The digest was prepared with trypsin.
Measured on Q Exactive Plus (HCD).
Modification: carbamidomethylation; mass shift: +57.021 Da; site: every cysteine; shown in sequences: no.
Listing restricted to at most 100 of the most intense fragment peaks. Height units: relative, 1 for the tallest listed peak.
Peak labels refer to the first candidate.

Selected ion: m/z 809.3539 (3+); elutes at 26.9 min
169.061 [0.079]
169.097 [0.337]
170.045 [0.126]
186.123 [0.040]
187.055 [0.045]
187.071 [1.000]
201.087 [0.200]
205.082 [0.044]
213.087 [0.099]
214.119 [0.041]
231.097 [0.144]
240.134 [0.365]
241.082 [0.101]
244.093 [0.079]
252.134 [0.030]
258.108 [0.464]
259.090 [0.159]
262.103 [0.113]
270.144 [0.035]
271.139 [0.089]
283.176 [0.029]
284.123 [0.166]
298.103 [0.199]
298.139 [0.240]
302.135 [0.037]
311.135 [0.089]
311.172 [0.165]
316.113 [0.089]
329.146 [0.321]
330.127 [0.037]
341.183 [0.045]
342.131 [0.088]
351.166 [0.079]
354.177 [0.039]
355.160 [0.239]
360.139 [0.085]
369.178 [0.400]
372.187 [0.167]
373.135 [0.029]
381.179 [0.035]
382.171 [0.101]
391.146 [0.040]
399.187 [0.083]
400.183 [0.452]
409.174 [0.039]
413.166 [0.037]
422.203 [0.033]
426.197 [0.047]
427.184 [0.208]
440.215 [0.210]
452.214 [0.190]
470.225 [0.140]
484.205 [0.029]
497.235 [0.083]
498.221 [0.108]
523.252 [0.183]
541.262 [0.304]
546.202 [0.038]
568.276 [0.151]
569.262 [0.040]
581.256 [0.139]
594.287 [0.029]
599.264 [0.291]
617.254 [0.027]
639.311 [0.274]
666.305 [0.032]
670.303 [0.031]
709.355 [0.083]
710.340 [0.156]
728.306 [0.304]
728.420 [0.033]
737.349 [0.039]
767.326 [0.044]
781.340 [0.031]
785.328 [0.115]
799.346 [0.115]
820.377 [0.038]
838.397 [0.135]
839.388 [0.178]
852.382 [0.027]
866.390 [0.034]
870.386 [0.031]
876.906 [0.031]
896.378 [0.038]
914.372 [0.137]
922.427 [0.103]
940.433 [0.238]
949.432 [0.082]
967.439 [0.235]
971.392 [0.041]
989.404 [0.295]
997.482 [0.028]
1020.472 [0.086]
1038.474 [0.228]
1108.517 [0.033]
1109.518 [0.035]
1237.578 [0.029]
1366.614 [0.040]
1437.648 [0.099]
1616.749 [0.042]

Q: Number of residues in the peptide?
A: 26 residues in total.

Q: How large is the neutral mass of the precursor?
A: 2425.040 Da [(m/z − 1.00728) × 3].

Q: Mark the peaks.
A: y(2)-H2O (187.071), b(3) (258.108), b(5) (400.183), internal EAAP (369.178), internal AAP (240.134), b(4) (329.146), internal PAAAET (541.262), y(10) (989.404), internal PAAETE (599.264), b(8) (639.311), internal PAE (298.139), b(11) (940.433), internal PAAAE (440.215), internal PAEE (427.184), internal EEG-H2O (298.103), b(10) (839.388), a(5) (372.187), internal AET-H2O (284.123), internal AAPA (311.172), b(9) (710.340), b(7) (568.276), internal PAAET (470.225), y(3) (262.103), internal PAEEA (498.221), b(11)-H2O (922.427), b(5)-H2O (382.171), b(16) (1437.648), internal EEG (316.113), b(4)-H2O (311.135), internal ETE-H2O (342.131), internal ETE (360.139), b(6) (497.235), internal AETP (399.187), y(3)-H2O (244.093), y(2) (205.082), y(10)-H2O (971.392), internal AAA (214.119), y(4) (391.146), b(15) (1366.614), internal AEE (330.127), internal AET (302.135), b(13) isotope (1109.518), internal TPA (270.144), b(13) (1108.517), internal TPA-H2O (252.134), b(14) (1237.578), y(4)-H2O (373.135)

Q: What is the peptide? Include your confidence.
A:
  AGEAAPAAAETPAEEAPAAETEEGEG 99%

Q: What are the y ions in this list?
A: y2, y3, y4 and y10.

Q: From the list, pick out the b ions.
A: b3, b4, b5, b6, b7, b8, b9, b10, b11, b13, b14, b15 and b16.

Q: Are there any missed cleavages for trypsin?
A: Missed cleavages: none.

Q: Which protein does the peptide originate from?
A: Large ribosomal subunit protein uL3 (rplC, Q9A8V3), residues 230 to 255.